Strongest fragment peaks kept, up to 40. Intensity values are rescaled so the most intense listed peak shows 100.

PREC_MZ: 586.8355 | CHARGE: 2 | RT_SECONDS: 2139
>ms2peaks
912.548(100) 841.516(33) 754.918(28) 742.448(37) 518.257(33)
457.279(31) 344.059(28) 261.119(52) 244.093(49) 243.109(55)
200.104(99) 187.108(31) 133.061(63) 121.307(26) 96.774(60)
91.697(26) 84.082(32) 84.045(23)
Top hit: KKEAVVSVAQN
Match probability: 0.99
Chemical formula: C50H89N15O17
Calculated mass: 1171.6561 Da
Precursor error: +0.3 ppm
Intensity explained: 79%
Backbone bonds with an ion: 6 of 10
Source protein: Ketol-acid reductoisomerase (NADP(+)) (ilvC, P37253)
Taxon: Bacillus subtilis
Precursor neutral mass: 1171.656 Da
Interpreted peaks: imm E-H2O 84.045, imm K-NH3 84.082, y1 133.061, internal VS 187.108, internal AQ 200.104, y2-H2O 243.109, y2-NH3 244.093, y2 261.119, b4 457.279, y5 518.257, b7 742.448, b8 841.516, b9 912.548

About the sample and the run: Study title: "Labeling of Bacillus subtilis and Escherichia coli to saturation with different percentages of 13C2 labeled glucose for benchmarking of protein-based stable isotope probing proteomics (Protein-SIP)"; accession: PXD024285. The study's record names Escherichia coli and Bacillus subtilis subsp. subtilis 6051-HGW. Sample details: strain: ATCC 6051; material: cells; medium: Bacillus minimal medium with glucose; treatment: glucose-2-13C labeling; dose: 0% 13C2 glucose (natural abundance). Digestion enzyme: trypsin. These are HCD spectra acquired on Q Exactive Plus.